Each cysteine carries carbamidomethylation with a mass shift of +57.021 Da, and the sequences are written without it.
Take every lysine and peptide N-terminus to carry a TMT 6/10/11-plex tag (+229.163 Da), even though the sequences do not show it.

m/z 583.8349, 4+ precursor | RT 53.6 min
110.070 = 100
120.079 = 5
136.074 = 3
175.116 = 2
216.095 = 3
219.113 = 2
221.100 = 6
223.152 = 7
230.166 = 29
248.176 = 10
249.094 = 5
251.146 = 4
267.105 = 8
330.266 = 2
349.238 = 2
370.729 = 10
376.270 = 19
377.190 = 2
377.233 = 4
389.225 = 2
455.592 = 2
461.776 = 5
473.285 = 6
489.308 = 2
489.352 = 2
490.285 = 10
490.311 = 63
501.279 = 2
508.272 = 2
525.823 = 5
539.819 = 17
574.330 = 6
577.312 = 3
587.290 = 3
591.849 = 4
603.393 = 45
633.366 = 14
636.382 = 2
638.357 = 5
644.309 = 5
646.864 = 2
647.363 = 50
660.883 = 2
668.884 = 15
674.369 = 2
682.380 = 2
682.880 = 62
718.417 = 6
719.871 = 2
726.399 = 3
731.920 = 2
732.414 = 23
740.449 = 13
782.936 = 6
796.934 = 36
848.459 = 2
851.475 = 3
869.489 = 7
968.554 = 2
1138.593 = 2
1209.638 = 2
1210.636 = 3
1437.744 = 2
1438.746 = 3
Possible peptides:
1) FMGKGVSQAVEHINK (very high)
Mods: only the fixed ones; Molecular formula: C96[13C]12H177N24[15N]3O27S; Calculated mass: 2331.3342 Da; Precursor error: -10.1 ppm; Share of listed intensity explained: 82%; Bond coverage: 12 of 14; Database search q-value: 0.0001; Stretches of unproven order: G3-K4, S7-Q8
Labelled peaks:
ion	m/z
H immonium	110.070
F immonium	120.079
int(SQ)	216.095
int(HI-CO)	223.152
intact tag	230.166
int(EH-H2O)	249.094
int(HI)	251.146
int(EH)	267.105
a1	349.238
y4²⁺	370.729
y1	376.270
b1	377.233
b4²⁺	461.776
y2-NH3	473.285
b5²⁺	490.285
y2	490.311
b2	508.272
b6²⁺	539.819
b7-H2O²⁺	574.330
b12³⁺	577.312
y3	603.393
b8-H2O²⁺	638.357
b8²⁺	647.363
b9-NH3²⁺	674.369
b9²⁺	682.880
b10²⁺	732.414
y4	740.449
b11²⁺	796.934
y5-H2O	851.475
y5	869.489
y6	968.554

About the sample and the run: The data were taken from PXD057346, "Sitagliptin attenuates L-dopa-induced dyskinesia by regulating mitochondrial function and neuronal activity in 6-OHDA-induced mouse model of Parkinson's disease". The material is from Mus musculus. Sample conditions: run type: fraction series; material: striatum; mixed conditions: vehicle + L-dopa and sitagliptin + L-dopa; fraction: fraction 01. Digestion: trypsin. Fragment spectra were generated by HCD and measured on Orbitrap Exploris 240.